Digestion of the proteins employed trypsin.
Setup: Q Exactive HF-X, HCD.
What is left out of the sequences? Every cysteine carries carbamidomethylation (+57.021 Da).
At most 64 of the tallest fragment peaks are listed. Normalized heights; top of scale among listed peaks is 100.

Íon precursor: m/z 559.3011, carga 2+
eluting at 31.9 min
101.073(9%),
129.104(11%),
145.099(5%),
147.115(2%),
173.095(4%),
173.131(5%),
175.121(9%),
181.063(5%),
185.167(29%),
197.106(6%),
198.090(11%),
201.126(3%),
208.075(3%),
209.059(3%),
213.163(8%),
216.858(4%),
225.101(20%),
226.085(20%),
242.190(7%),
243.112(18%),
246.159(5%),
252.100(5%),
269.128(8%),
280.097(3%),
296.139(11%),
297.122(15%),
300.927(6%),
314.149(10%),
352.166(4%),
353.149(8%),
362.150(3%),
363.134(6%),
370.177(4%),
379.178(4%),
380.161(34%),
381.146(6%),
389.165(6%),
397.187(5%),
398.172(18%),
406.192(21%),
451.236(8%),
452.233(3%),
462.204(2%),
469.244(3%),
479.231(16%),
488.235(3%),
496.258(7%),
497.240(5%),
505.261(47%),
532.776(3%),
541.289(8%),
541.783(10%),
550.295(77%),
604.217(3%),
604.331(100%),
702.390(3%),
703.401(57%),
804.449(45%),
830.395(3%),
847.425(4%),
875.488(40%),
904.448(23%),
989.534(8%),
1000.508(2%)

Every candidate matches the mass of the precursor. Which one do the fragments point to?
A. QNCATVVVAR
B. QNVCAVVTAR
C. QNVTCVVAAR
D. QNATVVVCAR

Choice D (QNATVVVCAR). The b and y ion matches total 5 for A, 5 for B, 5 for C and 11 for D.

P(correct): 0.99
Ions assigned: 604.331 (y5); 550.295 (parent-H2O++); 703.401 (y6); 505.261 (y4); 804.449 (y7); 875.488 (y8); 406.192 (y3); 225.101 (b2-H2O); 226.085 (b2-NH3); 398.172 (b4-NH3); 243.112 (b2); 297.122 (b3-NH3); 296.139 (b3-H2O); 314.149 (b3); 101.073 (a1); 175.121 (y1); 989.534 (y9); 496.258 (b5-H2O); 389.165 (y3-NH3); 497.240 (b5-NH3); 145.099 (AT-CO internal); 173.131 (TV-CO internal); 397.187 (b4-H2O); 246.159 (y2); 173.095 (AT internal); 201.126 (TV internal); 488.235 (y4-NH3)